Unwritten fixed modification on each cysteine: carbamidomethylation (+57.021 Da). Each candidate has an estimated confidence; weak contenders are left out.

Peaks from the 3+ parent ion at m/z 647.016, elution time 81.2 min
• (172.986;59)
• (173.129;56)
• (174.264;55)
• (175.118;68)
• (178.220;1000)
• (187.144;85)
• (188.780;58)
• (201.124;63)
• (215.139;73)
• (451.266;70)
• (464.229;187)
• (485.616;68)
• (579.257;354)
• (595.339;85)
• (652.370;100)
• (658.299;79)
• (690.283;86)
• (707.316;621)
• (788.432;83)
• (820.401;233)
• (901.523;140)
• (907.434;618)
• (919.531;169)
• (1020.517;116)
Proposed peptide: LTK[GG]TFLTLSLQDMASR
Estimated confidence: 0.99
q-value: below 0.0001
From protein: COP9 signalosome complex subunit 3 (COPS3, Q9UNS2)
Observed mass: 1938.026 Da
Fragment ions: y1 +R = 175.118; y4 +MAS = 464.229; y5 +D = 579.257; y6 +Q = 707.316; y7 +L = 820.401; y8 +S = 907.434; y9 +L = 1020.517; b2 +LT = 215.139; b7 = 919.531; y6-NH3 = 690.283; b7-H2O = 901.523; b7-H2O++ = 451.266; a2 = 187.144; int(LS-CO) = 173.129; int(LS) = 201.124

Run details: The sample was sourced from Homo sapiens. Sample details: strain: HEK293T; material: cells; genotype: mysterin RING finger and ATPase mutant (H4014N/K2426A/K2775A) overexpression; extract: K-ε-GG ubiquitin remnant peptide enrichment. For digestion, trypsin was used. Instrument: Orbitrap Fusion Lumos; fragmentation: HCD.